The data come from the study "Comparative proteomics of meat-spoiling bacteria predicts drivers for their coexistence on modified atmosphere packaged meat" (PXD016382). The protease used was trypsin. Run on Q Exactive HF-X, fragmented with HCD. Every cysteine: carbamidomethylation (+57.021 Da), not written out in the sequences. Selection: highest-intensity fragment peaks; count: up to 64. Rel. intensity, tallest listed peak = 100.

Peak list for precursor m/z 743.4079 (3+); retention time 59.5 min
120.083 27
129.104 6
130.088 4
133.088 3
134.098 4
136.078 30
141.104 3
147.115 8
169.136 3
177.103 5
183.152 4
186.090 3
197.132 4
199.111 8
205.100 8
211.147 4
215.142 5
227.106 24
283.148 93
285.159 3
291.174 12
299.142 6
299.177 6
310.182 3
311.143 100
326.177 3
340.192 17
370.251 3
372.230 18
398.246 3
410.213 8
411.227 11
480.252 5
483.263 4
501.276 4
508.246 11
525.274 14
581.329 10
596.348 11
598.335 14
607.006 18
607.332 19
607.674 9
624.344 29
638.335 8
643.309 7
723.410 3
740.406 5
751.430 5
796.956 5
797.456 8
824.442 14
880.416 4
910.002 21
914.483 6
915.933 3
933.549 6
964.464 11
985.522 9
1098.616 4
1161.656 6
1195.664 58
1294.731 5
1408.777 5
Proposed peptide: FYVPELANVPIAYLHEPQK
Chance of being right: 0.99
Modified residues: none | Formula: C107H158N24O28 | Calculated mass: 2227.1677 Da | Explained intensity: 77% | Bonds covered: 14 of 18 | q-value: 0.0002 | Measured neutral mass: 2227.202 Da | Order not fixed by the main ion series: F1-Y2, P4-E5, Y13-L14, P17-Q18
Assigned peaks: 311.143 [b2], 283.148 [a2], 1195.664 [y10], 136.078 [imm. Y], 624.344 [int. PELANV], 120.083 [imm. F], 227.106 [int. PE], 910.002 [y16^2+], 607.006 [y16^3+], 372.230 [y3], 340.192 [int. PEL], 525.274 [int. PELAN], 598.335 [y10^2+], 411.227 [int. PELA], 985.522 [y8], 199.111 [int. PE-CO], 147.115 [y1], 797.456 [y14^2+ isotope], 410.213 [b3], 638.335 [y5], 129.104 [y1-H2O], 299.177 [int. LAN], 914.483 [y7], 796.956 [y14^2+], 1408.777 [y12], 1294.731 [y11], 740.406 [y13^2+], 501.276 [y4], 1098.616 [y9], 197.132 [int. VP], 211.147 [int. PI], 483.263 [y4-H2O], 130.088 [y1-NH3], 183.152 [int. PI-CO], 186.090 [int. AN], 285.159 [int. ANV], 398.246 [int. LANV], 169.136 [int. VP-CO], 326.177 [int. VPE]